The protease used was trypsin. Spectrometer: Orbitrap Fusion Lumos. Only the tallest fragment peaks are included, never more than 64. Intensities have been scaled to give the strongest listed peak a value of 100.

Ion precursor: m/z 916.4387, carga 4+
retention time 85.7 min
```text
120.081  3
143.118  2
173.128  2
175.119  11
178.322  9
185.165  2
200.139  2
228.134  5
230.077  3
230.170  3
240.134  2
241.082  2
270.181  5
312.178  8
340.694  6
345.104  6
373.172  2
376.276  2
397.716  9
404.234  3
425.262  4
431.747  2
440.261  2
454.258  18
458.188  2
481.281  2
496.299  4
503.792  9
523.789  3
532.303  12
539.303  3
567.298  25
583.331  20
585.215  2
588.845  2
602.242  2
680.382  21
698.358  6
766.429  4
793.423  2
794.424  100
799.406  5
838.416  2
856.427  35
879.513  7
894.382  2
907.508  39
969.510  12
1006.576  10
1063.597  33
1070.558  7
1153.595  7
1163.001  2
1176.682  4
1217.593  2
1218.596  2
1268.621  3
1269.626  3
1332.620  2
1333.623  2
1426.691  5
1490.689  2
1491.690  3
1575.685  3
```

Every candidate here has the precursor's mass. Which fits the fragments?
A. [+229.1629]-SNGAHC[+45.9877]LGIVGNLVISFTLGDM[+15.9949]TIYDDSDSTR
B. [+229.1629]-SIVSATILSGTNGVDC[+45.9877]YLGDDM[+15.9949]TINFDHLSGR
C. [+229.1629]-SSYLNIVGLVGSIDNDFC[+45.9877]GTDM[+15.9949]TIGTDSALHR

Option: C; peptide: [+229.1629]-SSYLNIVGLVGSIDNDFC[+45.9877]GTDM[+15.9949]TIGTDSALHR.

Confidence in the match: near certain, 99%
Fragment annotation: 175.12 is y1 | 312.18 is y2 | 425.26 is y3 | 496.30 is y4 | 583.33 is y5 | 698.36 is y6 | 799.41 is y7 | 856.43 is y8 | 969.51 is y9 | 1070.56 is y10 | 1217.59 is y11 | 1332.62 is y12 | 1490.69 is y14 | 404.23 is b2 | 567.30 is b3 | 680.38 is b4 | 794.42 is b5 | 907.51 is b6 | 1006.58 is b7 | 1063.60 is b8 | 1176.68 is b9 | 838.42 is y8-H2O | 1153.60 is y11-CH4SO | 1268.62 is y12-CH4SO | 1426.69 is y14-CH4SO | 1575.69 is y15-CH4SO | 539.30 is a3 | 766.43 is a5 | 879.51 is a6 | 200.14 is internal LN-CO | 228.13 is internal LN | 230.08 is internal DN | 270.18 is internal IVG | 345.10 is internal DND | 373.17 is internal GSID | 458.19 is internal IDND | 120.08 is F immonium | 230.17 is whole tag | 1218.60 is y11+i | 1269.63 is y12-CH4SO+i | 1333.62 is y12+i | 1491.69 is y14+i